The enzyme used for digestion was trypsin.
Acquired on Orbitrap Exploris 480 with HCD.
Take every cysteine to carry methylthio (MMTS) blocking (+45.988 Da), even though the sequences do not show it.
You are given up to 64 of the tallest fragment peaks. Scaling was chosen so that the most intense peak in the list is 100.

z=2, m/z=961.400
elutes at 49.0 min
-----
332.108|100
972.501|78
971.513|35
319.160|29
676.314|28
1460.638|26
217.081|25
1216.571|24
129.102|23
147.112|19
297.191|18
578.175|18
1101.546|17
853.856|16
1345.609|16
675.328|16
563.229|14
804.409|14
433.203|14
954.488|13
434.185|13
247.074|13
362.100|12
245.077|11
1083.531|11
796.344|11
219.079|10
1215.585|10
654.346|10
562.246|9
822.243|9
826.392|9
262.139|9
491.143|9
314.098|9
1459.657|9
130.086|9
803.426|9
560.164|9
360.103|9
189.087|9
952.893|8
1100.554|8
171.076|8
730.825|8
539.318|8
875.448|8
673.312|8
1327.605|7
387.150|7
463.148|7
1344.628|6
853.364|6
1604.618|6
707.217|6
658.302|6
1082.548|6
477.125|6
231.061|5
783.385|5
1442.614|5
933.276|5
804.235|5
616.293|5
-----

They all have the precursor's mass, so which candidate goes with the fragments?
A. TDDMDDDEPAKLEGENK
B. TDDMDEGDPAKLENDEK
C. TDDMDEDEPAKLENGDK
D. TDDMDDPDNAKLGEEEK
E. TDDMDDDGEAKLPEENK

Chosen: C (TDDMDEDEPAKLENGDK). Per candidate, the matched b and y ions number 8 for A, 11 for B, 19 for C, 8 for D and 9 for E.

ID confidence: confident, 99%
Ions assigned:
b3: 332.108
y9: 971.513
y3: 319.160
b2: 217.081
y1-H2O: 129.102
y1: 147.112
int. PAK: 297.191
b5: 578.175
y6: 675.328
y4: 433.203
y9-NH3: 954.488
int. DM: 247.074
int. DDM: 362.100
int. DE: 245.077
y10-NH3: 1083.531
int. DM-CO: 219.079
y11: 1215.585
y5: 562.246
b7: 822.243
y2: 262.139
int. DMDE: 491.143
b3-H2O: 314.098
y13: 1459.657
y1-NH3: 130.086
y7: 803.426
b5-H2O: 560.164
int. DED: 360.103
a2: 189.087
precursor-NH3 2+: 952.893
y10: 1100.554
int. PAKLE: 539.318
y12-NH3: 1327.605
b4: 463.148
y12: 1344.628
y15 2+: 853.364
b6: 707.217
y6-NH3: 658.302
y10-H2O: 1082.548
int. DDMD: 477.125
int. DD: 231.061
y13-NH3: 1442.614
b8-H2O: 933.276
b7-H2O: 804.235